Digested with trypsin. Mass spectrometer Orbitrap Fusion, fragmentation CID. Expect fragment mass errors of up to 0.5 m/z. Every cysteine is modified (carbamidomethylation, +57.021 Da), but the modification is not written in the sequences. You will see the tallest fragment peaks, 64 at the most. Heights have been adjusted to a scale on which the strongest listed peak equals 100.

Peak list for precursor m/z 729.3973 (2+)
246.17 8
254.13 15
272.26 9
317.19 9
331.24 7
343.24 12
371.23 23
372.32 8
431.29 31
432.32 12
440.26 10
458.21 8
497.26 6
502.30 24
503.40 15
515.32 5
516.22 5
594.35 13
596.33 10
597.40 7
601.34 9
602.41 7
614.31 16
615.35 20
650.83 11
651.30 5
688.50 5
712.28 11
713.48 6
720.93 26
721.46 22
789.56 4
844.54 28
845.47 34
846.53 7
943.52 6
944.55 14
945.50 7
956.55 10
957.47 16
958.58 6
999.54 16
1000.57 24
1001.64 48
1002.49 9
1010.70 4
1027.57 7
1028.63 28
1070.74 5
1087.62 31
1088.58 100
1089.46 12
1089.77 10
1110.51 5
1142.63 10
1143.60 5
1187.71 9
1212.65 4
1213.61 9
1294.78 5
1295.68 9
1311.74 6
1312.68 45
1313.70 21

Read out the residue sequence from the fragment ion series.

The neutral mass is 1456.780 Da for the 2+ precursor at m/z 729.3973.

In the y series, reading runs from the C-terminus and begins at water plus a proton (19.018):
y2 246.17: +227.15 = maybe A + R, or K/Q + V, or L/I + N; order not shown
y3 317.19: +71.02 = A
y4 431.29: +114.10 = N
y5 502.30: +71.01 = A
y6 601.34: +99.04 = V
y8 844.54: +243.20 = maybe D + K/Q, or E + N, or G + W, or R + S; order not shown
y9 943.52: +98.98 = V
y10 1000.57: +57.05 = G
y11 1087.62: +87.05 = S
Remaining mass between the last y ion and MH+: 370.17 = a gap of unknown composition

b series, N-terminal residue first, counted from a proton (1.007):
b 272.26: +271.25 = maybe D + R; order not shown
b 371.23: +98.97 = V
b 458.21: +86.98 = S
b 515.32: +57.11 = G
b 614.31: +98.99 = V
b 956.55: +342.24 = maybe R + W; order not shown
b 1027.57: +71.02 = A
b 1212.65: +185.08 = maybe A + N, or G + K/Q; order not shown
b 1311.74: +99.09 = V
Taking water and the last b ion from MH+ leaves 128.04 = K/Q

Combined: [271.25 Da]VSGV[243.20 Da]VANAV(K/Q). These steps give only the mass of each gap.

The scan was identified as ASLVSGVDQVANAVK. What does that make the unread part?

Gap 271.25 -> ASL (271.153)
Gap 243.20 -> DQ (243.086)
Total: 1456.789 Da calculated, 1456.780 Da from the precursor.

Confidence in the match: near certain
Peaks accounted for: 246.17 -> y2, 254.13 -> b3-H2O, 272.26 -> b3, 317.19 -> y3, 343.24 -> a4, 371.23 -> b4, 372.32 -> b4 iso1, 431.29 -> y4, 432.32 -> y4 iso1, 440.26 -> b5-H2O, 458.21 -> b5, 497.26 -> b6-H2O, 502.30 -> y5, 515.32 -> b6, 596.33 -> b7-H2O, 601.34 -> y6, 614.31 -> b7, 844.54 -> y8, 943.52 -> y9, 956.55 -> b10, 999.54 -> a11, 1000.57 -> y10, 1027.57 -> b11, 1087.62 -> y11, 1212.65 -> b13, 1294.78 -> b14-NH3, 1311.74 -> b14